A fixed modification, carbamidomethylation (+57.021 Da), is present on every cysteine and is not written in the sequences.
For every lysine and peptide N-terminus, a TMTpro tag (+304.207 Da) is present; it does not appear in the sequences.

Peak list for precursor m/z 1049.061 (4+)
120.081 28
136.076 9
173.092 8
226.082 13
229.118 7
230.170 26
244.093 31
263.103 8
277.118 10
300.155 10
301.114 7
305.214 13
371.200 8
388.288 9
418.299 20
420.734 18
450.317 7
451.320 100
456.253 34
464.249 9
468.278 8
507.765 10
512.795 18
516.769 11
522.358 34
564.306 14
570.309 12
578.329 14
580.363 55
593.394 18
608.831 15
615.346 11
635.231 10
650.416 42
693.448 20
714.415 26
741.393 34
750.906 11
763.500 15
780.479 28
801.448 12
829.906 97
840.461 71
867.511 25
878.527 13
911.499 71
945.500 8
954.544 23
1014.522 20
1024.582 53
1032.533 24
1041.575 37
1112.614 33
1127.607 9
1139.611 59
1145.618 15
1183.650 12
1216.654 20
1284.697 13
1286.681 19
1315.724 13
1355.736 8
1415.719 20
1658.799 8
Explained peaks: F immonium (120.081); Y immonium (136.076); int EAV (300.155); int NAD (301.114); intact tag (305.214); y1 (451.320); b1 (468.278); y2 (522.358); y3 (593.394); b2 (615.346); y4 (650.416); b3 (714.415); y5 (763.500); b4 (801.448); y6 (878.527); b6 (945.500); b7-H2O (1014.522); b7 (1032.533); b8-H2O (1127.607); b8 (1145.618); b9 (1216.654); b10 (1315.724)
Peptide call: YFVSSGSIAVNADSSVQLLAEEAVTLDMLDLGAAK
Conf.: probable
Not ruled out: -
Molecular formula: C173[13C]14H304N40[15N]4O61S
Explained intensity: 31%
From protein: ATP synthase F(1) complex subunit delta, mitochondrial (ATP5F1D, P30049)
Residues: 97-131
Taxon: Homo sapiens
Neutral mass: 4192.215 Da
Order not fixed by the main ion series: S5-G6, N11-L29

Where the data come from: This one is from Homo sapiens. The peptides come from proteins digested with trypsin. Peptides were fragmented with HCD and the spectra were recorded on Orbitrap Exploris 480.